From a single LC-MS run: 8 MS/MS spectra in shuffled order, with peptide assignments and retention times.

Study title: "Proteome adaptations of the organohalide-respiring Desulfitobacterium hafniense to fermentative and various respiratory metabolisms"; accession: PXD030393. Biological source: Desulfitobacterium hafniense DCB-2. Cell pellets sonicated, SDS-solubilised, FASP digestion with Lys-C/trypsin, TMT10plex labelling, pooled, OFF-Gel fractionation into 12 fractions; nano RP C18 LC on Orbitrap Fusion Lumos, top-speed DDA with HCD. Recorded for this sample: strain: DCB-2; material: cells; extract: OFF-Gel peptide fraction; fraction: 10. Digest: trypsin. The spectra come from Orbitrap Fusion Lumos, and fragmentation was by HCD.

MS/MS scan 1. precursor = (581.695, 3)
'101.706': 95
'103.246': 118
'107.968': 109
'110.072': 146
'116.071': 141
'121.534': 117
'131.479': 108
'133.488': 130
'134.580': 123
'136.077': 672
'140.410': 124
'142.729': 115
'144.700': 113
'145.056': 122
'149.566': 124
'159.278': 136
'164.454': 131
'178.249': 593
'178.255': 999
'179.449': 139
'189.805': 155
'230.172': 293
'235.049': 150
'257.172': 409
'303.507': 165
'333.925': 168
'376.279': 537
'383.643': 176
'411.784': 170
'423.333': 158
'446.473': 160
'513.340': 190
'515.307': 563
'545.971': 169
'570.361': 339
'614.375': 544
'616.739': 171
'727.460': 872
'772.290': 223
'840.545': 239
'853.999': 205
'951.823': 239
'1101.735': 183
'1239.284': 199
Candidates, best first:
  (+229.16)-IGDVLLYGLGHK(+229.16) (confidence 99%)
Assignments: 727.460 = b5; 136.077 = immonium Y; 515.307 = b3; 614.375 = b4; 376.279 = y1; 257.172 = y2^2+; 570.361 = y3; 230.172 = intact tag; 840.545 = b6; 513.340 = y2; 110.072 = immonium H
tR = 108.8 min

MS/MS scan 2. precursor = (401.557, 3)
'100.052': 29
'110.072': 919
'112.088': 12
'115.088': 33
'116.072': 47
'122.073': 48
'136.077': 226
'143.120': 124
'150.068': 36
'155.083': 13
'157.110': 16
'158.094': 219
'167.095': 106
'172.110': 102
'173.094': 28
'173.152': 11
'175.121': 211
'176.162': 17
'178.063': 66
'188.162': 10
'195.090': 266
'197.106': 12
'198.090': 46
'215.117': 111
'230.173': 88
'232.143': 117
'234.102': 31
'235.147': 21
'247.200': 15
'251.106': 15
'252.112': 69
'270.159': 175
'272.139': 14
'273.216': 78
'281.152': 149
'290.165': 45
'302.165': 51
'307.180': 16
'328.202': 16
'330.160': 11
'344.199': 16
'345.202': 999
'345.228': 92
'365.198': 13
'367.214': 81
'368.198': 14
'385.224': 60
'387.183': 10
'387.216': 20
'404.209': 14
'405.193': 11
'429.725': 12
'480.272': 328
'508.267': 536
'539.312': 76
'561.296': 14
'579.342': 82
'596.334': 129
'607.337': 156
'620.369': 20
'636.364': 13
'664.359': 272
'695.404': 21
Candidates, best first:
  (+229.16)-DYVGHGIGR (confidence 99%)
Assignments: 345.202 = b1; 110.072 = immonium H; 508.267 = b2; 480.272 = a2; 664.359 = b4; 195.090 = internal GH; 136.077 = immonium Y; 158.094 = y1-NH3; 175.121 = y1; 270.159 = y5^2+; 607.337 = b3; 596.334 = y6; 232.143 = y2; 215.117 = y2-NH3; 167.095 = internal GH-CO; 345.228 = y3; 230.173 = intact tag; 579.342 = a3; 539.312 = y5; 252.112 = internal GHG; 385.224 = y4-NH3; 695.404 = y7; 157.110 = y1-H2O; 328.202 = y3-NH3; 365.198 = internal GHGI; 636.364 = a4; 112.088 = immonium R-NH3; 429.725 = b6^2+
tR = 55.7 min

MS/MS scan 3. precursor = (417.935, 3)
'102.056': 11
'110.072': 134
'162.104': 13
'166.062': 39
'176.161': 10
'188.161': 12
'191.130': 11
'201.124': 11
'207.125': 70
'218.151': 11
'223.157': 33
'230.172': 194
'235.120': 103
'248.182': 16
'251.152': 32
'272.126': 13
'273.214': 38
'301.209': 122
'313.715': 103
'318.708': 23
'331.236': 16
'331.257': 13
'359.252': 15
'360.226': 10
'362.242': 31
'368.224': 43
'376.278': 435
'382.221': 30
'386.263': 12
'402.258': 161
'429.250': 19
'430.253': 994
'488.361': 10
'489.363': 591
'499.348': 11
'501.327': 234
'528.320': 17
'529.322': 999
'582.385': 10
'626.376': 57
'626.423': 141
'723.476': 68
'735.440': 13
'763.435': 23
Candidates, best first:
  (+229.16)-AEVPHLK(+229.16) (confidence 99%)
Assignments: 529.322 = b3; 430.253 = b2; 489.363 = y2; 376.278 = y1; 501.327 = a3; 230.172 = intact tag; 402.258 = a2; 626.423 = y3; 110.072 = immonium H; 301.209 = b1; 235.120 = internal PH; 313.715 = y3^2+; 207.125 = internal PH-CO; 723.476 = y4; 626.376 = b4; 273.214 = a1; 223.157 = internal HL-CO; 251.152 = internal HL; 362.242 = y4^2+; 382.221 = b5^2+; 763.435 = b5; 359.252 = y1-NH3; 735.440 = a5; 102.056 = immonium E
tR = 68.7 min

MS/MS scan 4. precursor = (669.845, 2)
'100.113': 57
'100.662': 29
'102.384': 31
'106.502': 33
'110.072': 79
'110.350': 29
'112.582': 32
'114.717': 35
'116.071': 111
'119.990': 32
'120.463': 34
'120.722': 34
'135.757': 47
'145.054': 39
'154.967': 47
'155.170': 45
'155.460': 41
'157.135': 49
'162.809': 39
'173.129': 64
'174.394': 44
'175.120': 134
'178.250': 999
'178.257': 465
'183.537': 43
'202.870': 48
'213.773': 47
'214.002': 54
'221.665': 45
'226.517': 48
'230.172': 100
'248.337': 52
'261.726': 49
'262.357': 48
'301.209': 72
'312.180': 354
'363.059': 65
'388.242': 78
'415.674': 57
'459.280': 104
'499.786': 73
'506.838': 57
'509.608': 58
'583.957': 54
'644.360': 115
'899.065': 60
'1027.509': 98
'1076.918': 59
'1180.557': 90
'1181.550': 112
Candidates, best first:
  (+229.16)-ASAANPGNDHR (confidence 99%)
Assignments: 312.180 = y2; 175.120 = y1; 644.360 = b5; 459.280 = b3; 230.172 = intact tag; 1027.509 = b9; 110.072 = immonium H; 388.242 = b2; 301.209 = b1
tR = 35.2 min

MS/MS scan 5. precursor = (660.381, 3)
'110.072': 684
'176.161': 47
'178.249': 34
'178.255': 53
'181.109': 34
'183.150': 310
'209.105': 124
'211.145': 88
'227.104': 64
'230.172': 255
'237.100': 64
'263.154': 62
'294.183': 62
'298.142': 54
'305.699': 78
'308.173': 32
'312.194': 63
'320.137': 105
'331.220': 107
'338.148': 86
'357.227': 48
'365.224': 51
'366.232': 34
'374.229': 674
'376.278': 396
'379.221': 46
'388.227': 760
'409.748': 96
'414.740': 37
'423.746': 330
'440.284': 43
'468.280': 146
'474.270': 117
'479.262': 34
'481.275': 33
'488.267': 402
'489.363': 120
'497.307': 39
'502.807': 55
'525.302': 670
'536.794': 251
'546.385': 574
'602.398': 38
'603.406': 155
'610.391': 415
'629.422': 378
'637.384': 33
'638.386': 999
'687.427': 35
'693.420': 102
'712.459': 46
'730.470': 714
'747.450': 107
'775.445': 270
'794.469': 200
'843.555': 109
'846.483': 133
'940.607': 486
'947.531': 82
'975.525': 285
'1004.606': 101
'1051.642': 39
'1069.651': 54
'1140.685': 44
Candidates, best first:
  (+229.16)-THGIHAEPITM(+15.99)GLK(+229.16) (confidence 99%)
Assignments: 638.386 = b4; 388.227 = b5^2+; 730.470 = y5-CH4SO; 110.072 = immonium H; 525.302 = b3; 546.385 = y3; 940.607 = y7-CH4SO; 610.391 = a4; 488.267 = b7^2+; 376.278 = y1; 629.422 = y4-CH4SO; 423.746 = b6^2+; 183.150 = internal PI-CO; 975.525 = b7; 775.445 = b5; 230.172 = intact tag; 536.794 = b8^2+; 794.469 = y5; 468.280 = b2; 846.483 = b6; 209.105 = internal HA; 489.363 = y2; 843.555 = y6-CH4SO; 747.450 = a5; 331.220 = b1; 320.137 = internal HAE-H2O; 693.420 = y4; 1004.606 = y7; 211.145 = internal PI; 338.148 = internal HAE; 947.531 = a7; 227.104 = internal EP; 312.194 = internal PIT; 263.154 = b3^2+; 294.183 = internal PIT-H2O; 502.807 = y7^2+; 298.142 = internal AEP; 1069.651 = y8-CH4SO; 379.221 = b5-H2O^2+; 1140.685 = y9-CH4SO; 440.284 = a2; 497.307 = a3; 414.740 = b6-H2O^2+; 181.109 = internal HA-CO; 479.262 = b7-H2O^2+; 308.173 = internal HGI
tR = 67.0 min

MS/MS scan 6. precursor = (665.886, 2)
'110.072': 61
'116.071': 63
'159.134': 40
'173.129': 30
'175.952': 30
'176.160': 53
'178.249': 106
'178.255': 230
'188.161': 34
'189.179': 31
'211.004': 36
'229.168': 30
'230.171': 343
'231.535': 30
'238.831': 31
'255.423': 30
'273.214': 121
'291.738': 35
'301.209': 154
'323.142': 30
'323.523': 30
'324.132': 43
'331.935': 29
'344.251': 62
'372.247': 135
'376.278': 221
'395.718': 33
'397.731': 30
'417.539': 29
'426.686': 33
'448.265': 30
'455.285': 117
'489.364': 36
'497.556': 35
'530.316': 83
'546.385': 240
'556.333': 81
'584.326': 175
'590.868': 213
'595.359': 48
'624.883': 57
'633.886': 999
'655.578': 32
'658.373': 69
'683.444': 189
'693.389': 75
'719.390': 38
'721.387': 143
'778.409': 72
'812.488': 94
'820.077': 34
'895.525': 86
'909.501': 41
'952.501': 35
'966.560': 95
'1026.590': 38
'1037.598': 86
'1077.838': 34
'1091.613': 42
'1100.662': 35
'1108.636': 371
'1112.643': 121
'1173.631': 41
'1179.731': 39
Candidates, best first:
  (+229.16)-AAM(+15.99)EHGLK(+229.16) (confidence 99%)
Assignments: 633.886 = prec-CH4SO^2+; 230.171 = intact tag; 546.385 = y3; 376.278 = y1; 683.444 = y4; 584.326 = b4-CH4SO; 301.209 = b1; 721.387 = b5-CH4SO; 372.247 = b2; 273.214 = a1; 455.285 = b3-CH4SO; 966.560 = y7-CH4SO; 812.488 = y5; 895.525 = y6-CH4SO; 778.409 = b6-CH4SO; 344.251 = a2; 110.072 = immonium H; 324.132 = internal EHG; 489.364 = y2
tR = 51.2 min

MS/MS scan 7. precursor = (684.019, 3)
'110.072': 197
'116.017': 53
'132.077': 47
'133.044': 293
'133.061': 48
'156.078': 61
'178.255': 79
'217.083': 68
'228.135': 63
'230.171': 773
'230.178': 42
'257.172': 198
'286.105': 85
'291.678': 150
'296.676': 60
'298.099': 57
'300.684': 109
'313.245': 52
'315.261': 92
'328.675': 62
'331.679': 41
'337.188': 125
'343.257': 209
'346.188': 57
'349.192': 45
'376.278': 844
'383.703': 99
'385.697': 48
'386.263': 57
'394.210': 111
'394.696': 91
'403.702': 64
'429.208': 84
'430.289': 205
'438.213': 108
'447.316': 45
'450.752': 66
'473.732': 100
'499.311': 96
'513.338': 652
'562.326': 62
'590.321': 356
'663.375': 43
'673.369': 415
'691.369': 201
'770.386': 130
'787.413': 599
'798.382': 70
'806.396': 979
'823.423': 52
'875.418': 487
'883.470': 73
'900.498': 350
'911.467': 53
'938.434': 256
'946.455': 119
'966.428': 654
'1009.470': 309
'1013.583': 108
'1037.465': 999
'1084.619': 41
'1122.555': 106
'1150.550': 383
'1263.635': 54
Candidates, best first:
  (+229.16)-LSC(+57.02)TDC(+57.02)ALLNC(+57.02)HK(+229.16) (confidence 99%)
Assignments: 1037.465 = b7; 806.396 = b5; 376.278 = y1; 230.171 = intact tag; 966.428 = b6; 513.338 = y2; 787.413 = y4; 673.369 = y3; 1150.550 = b8; 590.321 = b3; 900.498 = y5; 1009.470 = a7; 133.044 = immonium C(cam); 938.434 = a6; 343.257 = b1; 430.289 = b2; 691.369 = b4; 257.172 = y2^2+; 110.072 = immonium H; 770.386 = y4-NH3; 337.188 = y3^2+; 394.210 = y4^2+; 1013.583 = y6; 1122.555 = a8; 315.261 = a1; 883.470 = y5-NH3; 217.083 = internal TD; 450.752 = y5^2+; 228.135 = internal LN; 328.675 = y3-NH3^2+; 562.326 = a3; 298.099 = internal C(+57.02)H; 1263.635 = b9; 385.697 = y4-NH3^2+; 663.375 = a4; 1084.619 = y7
tR = 78.4 min

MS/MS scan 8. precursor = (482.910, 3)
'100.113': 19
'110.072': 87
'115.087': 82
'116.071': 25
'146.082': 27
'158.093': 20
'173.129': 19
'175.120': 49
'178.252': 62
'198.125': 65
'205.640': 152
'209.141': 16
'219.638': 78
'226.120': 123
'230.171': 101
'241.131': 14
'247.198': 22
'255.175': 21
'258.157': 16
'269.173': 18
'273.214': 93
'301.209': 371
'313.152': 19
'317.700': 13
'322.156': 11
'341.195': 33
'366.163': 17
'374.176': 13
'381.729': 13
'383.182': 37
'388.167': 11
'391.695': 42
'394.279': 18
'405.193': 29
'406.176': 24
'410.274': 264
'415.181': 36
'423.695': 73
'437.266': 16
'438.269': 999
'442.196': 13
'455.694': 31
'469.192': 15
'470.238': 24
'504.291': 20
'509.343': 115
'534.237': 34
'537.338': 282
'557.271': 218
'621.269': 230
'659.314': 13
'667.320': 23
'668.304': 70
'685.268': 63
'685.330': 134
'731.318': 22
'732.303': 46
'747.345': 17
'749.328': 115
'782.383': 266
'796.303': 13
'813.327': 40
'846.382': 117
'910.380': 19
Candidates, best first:
  (+229.16)-AHVPQSEM(+15.99)M(+15.99)R (confidence 99%)
Assignments: 438.269 = b2; 301.209 = b1; 537.338 = b3; 410.274 = a2; 621.269 = y5-CH4SO; 226.120 = internal PQ; 846.382 = y7-CH4SO; 509.343 = a3; 749.328 = y6-CH4SO; 230.171 = intact tag; 273.214 = a1; 110.072 = immonium H; 219.638 = b2^2+; 423.695 = y7-CH4SO^2+; 198.125 = internal PQ-CO; 685.268 = y5; 175.120 = y1; 813.327 = y6; 534.237 = y4-CH4SO; 455.694 = y7^2+; 405.193 = y3-CH4SO; 158.093 = y1-NH3; 910.380 = y7; 313.152 = internal PQS; 269.173 = b3^2+; 258.157 = y2-CH4SO; 469.192 = y3; 796.303 = y6-NH3; 317.700 = b4^2+; 381.729 = b5^2+; 442.196 = internal PQSE; 322.156 = y2
tR = 41.5 min